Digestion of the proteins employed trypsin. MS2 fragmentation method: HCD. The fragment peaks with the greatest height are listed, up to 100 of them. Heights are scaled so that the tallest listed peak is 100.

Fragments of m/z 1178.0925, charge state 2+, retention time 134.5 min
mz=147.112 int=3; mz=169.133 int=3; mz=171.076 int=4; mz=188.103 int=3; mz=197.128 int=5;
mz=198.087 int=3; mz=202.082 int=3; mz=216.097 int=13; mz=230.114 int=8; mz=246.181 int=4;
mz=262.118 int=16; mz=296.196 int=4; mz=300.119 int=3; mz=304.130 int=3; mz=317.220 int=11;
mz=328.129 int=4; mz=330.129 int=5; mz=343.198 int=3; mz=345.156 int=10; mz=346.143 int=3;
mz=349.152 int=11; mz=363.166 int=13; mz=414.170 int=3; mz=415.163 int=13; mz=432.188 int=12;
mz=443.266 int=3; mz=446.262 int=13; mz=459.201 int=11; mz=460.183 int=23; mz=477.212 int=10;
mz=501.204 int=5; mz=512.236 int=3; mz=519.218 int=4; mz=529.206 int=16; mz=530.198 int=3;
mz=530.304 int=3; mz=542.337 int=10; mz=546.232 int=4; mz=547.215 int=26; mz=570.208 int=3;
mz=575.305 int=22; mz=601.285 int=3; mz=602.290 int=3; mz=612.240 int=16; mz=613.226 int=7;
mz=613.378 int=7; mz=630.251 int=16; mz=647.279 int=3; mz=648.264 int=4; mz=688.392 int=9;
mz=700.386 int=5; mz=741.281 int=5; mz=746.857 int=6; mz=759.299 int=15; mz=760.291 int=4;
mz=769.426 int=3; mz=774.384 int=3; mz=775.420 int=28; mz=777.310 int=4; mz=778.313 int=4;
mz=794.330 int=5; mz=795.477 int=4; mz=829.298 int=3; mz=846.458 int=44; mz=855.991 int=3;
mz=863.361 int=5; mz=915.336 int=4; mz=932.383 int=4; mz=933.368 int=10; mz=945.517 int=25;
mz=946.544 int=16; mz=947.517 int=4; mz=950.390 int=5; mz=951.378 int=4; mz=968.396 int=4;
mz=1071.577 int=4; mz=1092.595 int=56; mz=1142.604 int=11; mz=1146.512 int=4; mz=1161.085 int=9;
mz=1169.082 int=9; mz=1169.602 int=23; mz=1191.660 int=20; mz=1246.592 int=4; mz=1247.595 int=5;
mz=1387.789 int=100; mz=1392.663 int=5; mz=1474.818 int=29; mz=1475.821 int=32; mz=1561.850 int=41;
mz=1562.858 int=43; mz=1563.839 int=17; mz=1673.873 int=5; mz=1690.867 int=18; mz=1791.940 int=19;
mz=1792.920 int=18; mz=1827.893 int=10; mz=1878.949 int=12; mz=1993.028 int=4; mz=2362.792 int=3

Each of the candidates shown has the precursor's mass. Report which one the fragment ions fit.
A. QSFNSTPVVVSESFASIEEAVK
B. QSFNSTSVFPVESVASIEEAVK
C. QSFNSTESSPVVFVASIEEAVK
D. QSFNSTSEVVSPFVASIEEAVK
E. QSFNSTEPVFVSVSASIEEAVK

The answer is C, QSFNSTESSPVVFVASIEEAVK.

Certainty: almost certain
Fragment assignments: {"147.11": "y1", "246.18": "y2", "317.22": "y3", "446.26": "y4", "575.31": "y5", "688.39": "y6", "775.42": "y7", "846.46": "y8", "945.52": "y9", "1092.60": "y10", "1191.66": "y11", "1387.79": "y13", "1474.82": "y14", "1561.85": "y15", "1791.94": "y17", "1878.95": "y18", "1993.03": "y19", "216.10": "b2", "363.17": "b3", "477.21": "b4", "794.33": "b7", "968.40": "b9", "1673.87": "y16-NH3", "198.09": "b2-H2O", "345.16": "b3-H2O", "346.14": "b3-NH3", "459.20": "b4-H2O", "460.18": "b4-NH3", "546.23": "b5-H2O", "547.22": "b5-NH3", "647.28": "b6-H2O", "648.26": "b6-NH3", "777.31": "b7-NH3", "863.36": "b8-H2O", "950.39": "b9-H2O", "951.38": "b9-NH3", "1146.51": "b11-H2O", "1392.66": "b13-H2O", "188.10": "a2", "1169.08": "precursor-H2O++", "169.13": "internal PV-CO", "197.13": "internal PV", "202.08": "internal NS", "262.12": "internal FN", "296.20": "internal PVV", "330.13": "internal EEA", "349.15": "internal SFN", "443.27": "internal PVVF", "542.34": "internal PVVFV", "1475.82": "y14 isotope", "1562.86": "y15 isotope"}